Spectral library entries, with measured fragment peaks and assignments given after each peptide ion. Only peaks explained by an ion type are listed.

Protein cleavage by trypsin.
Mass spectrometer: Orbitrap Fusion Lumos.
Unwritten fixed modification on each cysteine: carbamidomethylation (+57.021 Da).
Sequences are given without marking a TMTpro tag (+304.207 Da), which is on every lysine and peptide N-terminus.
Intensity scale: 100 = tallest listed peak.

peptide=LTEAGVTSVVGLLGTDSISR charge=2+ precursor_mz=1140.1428
175.119 13 y1
305.214 25 cleaved tag
390.304 32 a1
418.298 94 b1
462.266 100 y4
501.337 7 b2-H2O
519.344 27 b2
577.291 6 y5
620.391 12 a3
648.388 56 b3
691.429 8 a4
719.426 31 b4
735.358 20 y7
776.445 37 b5
831.423 6 y8-NH3
847.521 15 a6
848.443 15 y8
875.514 53 b6
976.562 17 b7
1018.550 32 y10
1045.576 10 b8-H2O
1063.597 9 b8
1117.617 26 y11
1131.636 62 p-NH3++
1144.649 17 b9-H2O
1216.685 9 y12
1217.692 12 y12 13C
1261.729 17 b10
1262.730 18 b10 13C
1303.720 18 y13
1304.715 21 y13 13C
1318.746 9 b11
1404.764 25 y14
1503.839 7 y15
1504.836 12 y15 13C
1560.855 14 y16
1631.894 21 y17
1760.932 9 y18
1861.978 18 y19
Probability correct: 99%